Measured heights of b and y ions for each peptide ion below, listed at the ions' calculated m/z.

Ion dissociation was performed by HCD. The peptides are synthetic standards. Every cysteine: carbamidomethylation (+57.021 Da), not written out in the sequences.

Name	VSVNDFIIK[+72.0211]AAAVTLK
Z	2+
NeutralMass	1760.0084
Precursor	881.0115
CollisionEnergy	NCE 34
|m/z|Int.|assignment|
|-----|-----|-----|
|147.113|23|y1|
|187.108|36|b2|
|260.197|14|y2|
|361.245|43|y3|
|400.219|6|b4|
|460.313|19|y4|
|515.246|10|b5|
|531.350|31|y5|
|602.387|26|y6|
|673.424|51|y7|
|775.398|7|b7|
|873.540|73|y8|
|986.624|100|y9|
|1099.708|49|y10|
|1246.777|28|y11|
|1361.804|13|y12|
|1475.847|18|y13|
//

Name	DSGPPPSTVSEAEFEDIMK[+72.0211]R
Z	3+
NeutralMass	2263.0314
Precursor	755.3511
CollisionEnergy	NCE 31
|m/z|Int.|assignment|
|-----|-----|-----|
|175.119|80|y1|
|253.641|1|y3²⁺|
|260.088|4|b3|
|357.140|25|b4|
|375.235|25|y2|
|432.218|2|y6²⁺|
|454.193|48|b5|
|505.752|10|y7²⁺|
|506.276|92|y3|
|570.274|5|y8²⁺|
|619.360|72|y4|
|638.278|20|b7|
|670.314|5|y10²⁺|
|734.387|100|y5|
|838.394|20|b9|
|863.429|84|y6|
|925.426|3|b10|
|954.456|24|y16²⁺|
|1002.983|5|y17²⁺|
|1010.498|60|y7|
|1045.467|1|b19²⁺|
|1054.469|13|b11|
|1125.506|6|b12|
|1139.540|26|y8|
|1210.577|14|y9|
|1254.548|6|b13|
|1339.620|3|y10|
|1401.617|3|b14|
|1426.652|1|y11|
|1626.768|1|y13|
|1645.686|1|b16|
|1713.800|2|y14|
//

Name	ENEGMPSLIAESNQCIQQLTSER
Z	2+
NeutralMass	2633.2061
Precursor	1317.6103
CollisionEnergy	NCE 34
|m/z|Int.|assignment|
|-----|-----|-----|
|175.119|47|y1|
|391.194|22|y3|
|492.241|42|y4|
|605.325|39|y5|
|733.384|38|y6|
|861.442|55|y7|
|1134.557|35|y9|
|1376.659|24|y11|
|1463.691|42|y12|
|1592.733|35|y13|
|1663.770|100|y14|
|1776.854|51|y15|
//

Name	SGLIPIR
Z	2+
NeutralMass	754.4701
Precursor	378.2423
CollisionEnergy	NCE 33
|m/z|Int.|assignment|
|-----|-----|-----|
|145.061|8|b2|
|175.119|39|y1|
|258.145|22|b3|
|288.203|4|y2|
|371.229|1|b4|
|385.256|100|y3|
|498.340|32|y4|
|611.424|9|y5|
|668.445|7|y6|
//

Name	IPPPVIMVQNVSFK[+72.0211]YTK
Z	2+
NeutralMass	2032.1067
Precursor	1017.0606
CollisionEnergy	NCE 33
|m/z|Int.|assignment|
|-----|-----|-----|
|147.113|26|y1|
|211.144|60|b2|
|248.160|18|y2|
|411.224|37|y3|
|504.318|39|b5|
|611.340|43|y4|
|758.408|15|y5|
|845.440|38|y6|
|911.992|100|y15²⁺|
|960.519|61|y16²⁺|
|1058.552|19|y8|
|1186.610|31|y9|
|1285.679|33|y10|
|1416.719|52|y11|
|1529.803|23|y12|
|1725.924|30|y14|
|1822.977|69|y15|
//

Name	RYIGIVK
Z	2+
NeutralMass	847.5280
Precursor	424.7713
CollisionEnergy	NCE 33
|m/z|Int.|assignment|
|-----|-----|-----|
|147.113|52|y1|
|245.642|1|b4²⁺|
|246.181|22|y2|
|320.172|3|b2|
|416.287|2|y4|
|433.256|4|b3|
|490.277|77|b4|
|603.361|100|b5|
|702.430|21|b6|
//

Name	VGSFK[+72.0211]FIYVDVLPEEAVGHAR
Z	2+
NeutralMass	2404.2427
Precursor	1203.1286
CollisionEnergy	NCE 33
|m/z|Int.|assignment|
|-----|-----|-----|
|157.097|10|b2|
|175.119|37|y1|
|244.129|7|b3|
|246.156|8|y2|
|383.215|8|y3|
|391.198|8|b4|
|440.236|14|y4|
|591.314|18|b5|
|610.342|23|y6|
|738.382|12|b6|
|739.385|31|y7|
|851.466|15|b7|
|965.480|100|y9|
|1078.564|44|y10|
|1080.554|11|b19²⁺|
|1177.632|40|y11|
|1292.659|58|y12|
|1391.728|40|y13|
|1554.791|66|y14|
|1667.875|15|y15|
|1814.944|9|y16|
//

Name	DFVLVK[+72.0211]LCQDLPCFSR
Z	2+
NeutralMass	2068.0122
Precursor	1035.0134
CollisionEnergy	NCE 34
|m/z|Int.|assignment|
|-----|-----|-----|
|175.119|53|y1|
|262.151|20|y2|
|263.103|92|b2|
|362.171|100|b3|
|409.219|8|y3|
|475.255|36|b4|
|574.324|7|b5|
|774.440|8|b6|
//

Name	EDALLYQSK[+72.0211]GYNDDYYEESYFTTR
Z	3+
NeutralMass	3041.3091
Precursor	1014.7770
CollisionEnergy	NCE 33
|m/z|Int.|assignment|
|-----|-----|-----|
|175.119|46|y1|
|245.077|24|b2|
|316.114|52|b3|
|377.214|34|y3|
|429.198|40|b4|
|524.283|40|y4|
|687.346|30|y5|
|774.378|55|y6|
|903.421|51|y7|
|1032.463|100|y8|
|1195.527|42|y9|
|1358.590|30|y10|
//

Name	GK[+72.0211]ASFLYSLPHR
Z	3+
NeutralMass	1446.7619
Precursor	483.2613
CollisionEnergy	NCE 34
|m/z|Int.|assignment|
|-----|-----|-----|
|175.119|52|y1|
|205.119|19|y3²⁺|
|258.145|32|b2|
|312.178|9|y2|
|329.182|11|b3|
|409.231|100|y3|
|522.315|14|y4|
|563.282|8|b5|
|609.347|81|y5|
|676.366|7|b6|
|772.410|79|y6|
|885.494|21|y7|
|1032.562|3|y8|
//

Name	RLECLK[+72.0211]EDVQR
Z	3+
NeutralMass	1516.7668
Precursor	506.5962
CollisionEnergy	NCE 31
|m/z|Int.|assignment|
|-----|-----|-----|
|175.119|46|y1|
|201.627|2|y3²⁺|
|270.192|3|b2|
|303.178|15|y2|
|336.679|1|b5²⁺|
|399.235|21|b3|
|402.246|32|y3|
|423.719|5|y6²⁺|
|517.273|46|y4|
|646.315|100|y5|
|672.350|1|b5|
|846.432|27|y6|
|959.516|1|y7|
//

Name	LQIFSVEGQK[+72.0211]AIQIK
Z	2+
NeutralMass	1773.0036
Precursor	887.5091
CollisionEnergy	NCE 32
|m/z|Int.|assignment|
|-----|-----|-----|
|147.113|18|y1|
|242.150|100|b2|
|260.197|12|y2|
|355.234|28|b3|
|388.255|16|y3|
|501.340|9|y4|
|502.302|4|b4|
|572.377|8|y5|
|589.334|1|b5|
|688.403|1|b6|
|772.493|2|y6|
|957.573|14|y8|
|1086.615|22|y9|
|1185.684|6|y10|
|1202.642|2|b10|
|1272.716|14|y11|
|1419.784|13|y12|
|1532.868|7|y13|
//

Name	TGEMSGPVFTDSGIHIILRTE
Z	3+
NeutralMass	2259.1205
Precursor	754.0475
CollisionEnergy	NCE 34
|m/z|Int.|assignment|
|-----|-----|-----|
|159.076|64|b2|
|288.119|100|b3|
|405.209|14|y3|
|441.264|12|y7²⁺|
|518.293|20|y4|
|563.213|5|b6|
|569.833|13|y10²⁺|
|627.346|6|y11²⁺|
|631.377|45|y5|
|677.870|17|y12²⁺|
|744.461|39|y6|
|751.404|44|y13²⁺|
|800.938|7|y14²⁺|
|849.465|25|y15²⁺|
|877.975|19|y16²⁺|
|881.520|67|y7|
|921.491|17|y17²⁺|
|987.012|6|y18²⁺|
|994.604|9|y8|
|1051.626|19|y9|
|1138.658|48|y10|
|1253.685|36|y11|
|1354.733|50|y12|
|1501.801|44|y13|
|1600.869|8|y14|
//